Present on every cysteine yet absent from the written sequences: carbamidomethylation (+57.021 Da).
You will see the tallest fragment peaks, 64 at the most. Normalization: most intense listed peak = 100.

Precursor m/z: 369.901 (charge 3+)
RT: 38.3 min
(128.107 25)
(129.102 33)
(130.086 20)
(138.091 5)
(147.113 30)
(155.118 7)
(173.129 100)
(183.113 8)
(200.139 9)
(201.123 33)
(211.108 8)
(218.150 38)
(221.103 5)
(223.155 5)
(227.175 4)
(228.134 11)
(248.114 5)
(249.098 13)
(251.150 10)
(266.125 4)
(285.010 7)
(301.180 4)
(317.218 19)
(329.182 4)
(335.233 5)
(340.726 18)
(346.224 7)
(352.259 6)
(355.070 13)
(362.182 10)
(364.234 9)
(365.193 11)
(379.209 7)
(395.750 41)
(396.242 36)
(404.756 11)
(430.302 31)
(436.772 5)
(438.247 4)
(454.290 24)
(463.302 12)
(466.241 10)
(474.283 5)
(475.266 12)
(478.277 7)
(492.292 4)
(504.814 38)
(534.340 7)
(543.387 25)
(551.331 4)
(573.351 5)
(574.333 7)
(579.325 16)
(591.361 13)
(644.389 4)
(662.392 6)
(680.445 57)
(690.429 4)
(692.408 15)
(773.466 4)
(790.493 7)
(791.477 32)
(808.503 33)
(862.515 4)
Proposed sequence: VTVQHILVAK [99%]
Modified residues: none; Bond coverage: 9 of 9; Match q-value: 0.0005; Precursor neutral mass: 1106.681 Da; Residues the ladder does not order: none
Annotation:
y1	147.113
y2	218.150
y3	317.218
y4	430.302
y5	543.387
y6	680.445
y6^2	340.726
y7	808.503
y7^2	404.756
y8^2	454.290
y9^2	504.814
b2	201.123
b7	791.477
b7^2	396.242
y1-H2O	129.102
y1-NH3	130.086
y2-H2O	200.139
b2-H2O	183.113
b7-H2O	773.466
b8-H2O^2	436.772
a2	173.129
HI-CO internal	223.155
IL internal	227.175
VQ internal	228.134
HI internal	251.150
QH internal	266.125
TVQ internal	329.182
HIL internal	364.234
VQH internal	365.193
QHI internal	379.209
HILV internal	463.302
TVQH internal	466.241
VQHI internal	478.277
QHIL internal	492.292

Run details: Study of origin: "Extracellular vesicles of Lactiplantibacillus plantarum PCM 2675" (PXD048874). Recorded for this sample: organism: Lactiplantibacillus plantarum; strain: PCM 2675; material: extracellular vesicles; medium: MRS agar. Protein cleavage by trypsin. Analysis was carried out on Q Exactive HF.